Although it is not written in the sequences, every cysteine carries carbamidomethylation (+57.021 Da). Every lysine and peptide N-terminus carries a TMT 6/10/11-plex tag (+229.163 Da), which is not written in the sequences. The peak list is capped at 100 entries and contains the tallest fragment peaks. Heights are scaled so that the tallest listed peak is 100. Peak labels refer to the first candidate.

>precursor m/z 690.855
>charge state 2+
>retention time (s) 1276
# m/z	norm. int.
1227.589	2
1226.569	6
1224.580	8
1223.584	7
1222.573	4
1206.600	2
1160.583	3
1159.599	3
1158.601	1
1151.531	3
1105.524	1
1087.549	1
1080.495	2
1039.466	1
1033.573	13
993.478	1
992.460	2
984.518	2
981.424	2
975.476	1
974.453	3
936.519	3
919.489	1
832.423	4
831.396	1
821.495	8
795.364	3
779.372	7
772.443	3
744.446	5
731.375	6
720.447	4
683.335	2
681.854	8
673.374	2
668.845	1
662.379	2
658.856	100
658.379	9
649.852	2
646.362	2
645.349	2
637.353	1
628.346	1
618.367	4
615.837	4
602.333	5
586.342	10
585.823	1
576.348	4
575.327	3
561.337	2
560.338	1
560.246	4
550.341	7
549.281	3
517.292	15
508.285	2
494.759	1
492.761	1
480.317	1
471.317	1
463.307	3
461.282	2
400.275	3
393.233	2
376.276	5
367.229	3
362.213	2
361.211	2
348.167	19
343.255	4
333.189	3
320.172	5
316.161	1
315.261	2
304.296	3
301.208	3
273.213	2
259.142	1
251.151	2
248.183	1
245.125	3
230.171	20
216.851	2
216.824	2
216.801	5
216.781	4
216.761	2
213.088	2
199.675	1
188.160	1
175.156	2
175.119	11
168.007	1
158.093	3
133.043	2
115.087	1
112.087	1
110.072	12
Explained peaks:
175.119  y1
333.189  y3
795.364  y7
343.255  b1
471.317  b2
586.342  b3
673.374  b4
772.443  b5
1206.600  b9
158.093  y1-NH3
245.125  y2-NH3
316.161  y3-NH3
731.375  y7-CH4SO
974.453  y9-CH4SO
984.518  b7-CH4SO
315.261  a1
744.446  a5
658.856  p-CH4SO^2
681.854  p-H2O^2
112.087  R-NH3 immonium
230.171  cleaved tag
Match: LQDSVM(ox)EASR
Reliability: 90%
Modified residues: oxidation on M6
Formula: C53[13C]4H98N15[15N]O21S
Share of listed intensity explained: 42%
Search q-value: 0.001
From protein: RAD21 homolog (S. pombe) (Rad21, A0A8I6ANZ0)
Taxon: Rattus norvegicus
Observed mass: 1379.695 Da

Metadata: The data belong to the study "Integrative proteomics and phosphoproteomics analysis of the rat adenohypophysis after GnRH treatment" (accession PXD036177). The analysed material came from Rattus norvegicus. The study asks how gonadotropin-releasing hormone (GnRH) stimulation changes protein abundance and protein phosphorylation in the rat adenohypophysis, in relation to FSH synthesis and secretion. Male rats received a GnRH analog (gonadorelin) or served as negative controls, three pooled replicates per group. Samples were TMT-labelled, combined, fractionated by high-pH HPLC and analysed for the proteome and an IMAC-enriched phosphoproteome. Experimental condition: material: adenohypophysis; multiplexed conditions: negative control and GnRH (gonadorelin) treated. The enzyme used for digestion was trypsin. Acquisition details: instrument Q Exactive HF, fragmentation HCD.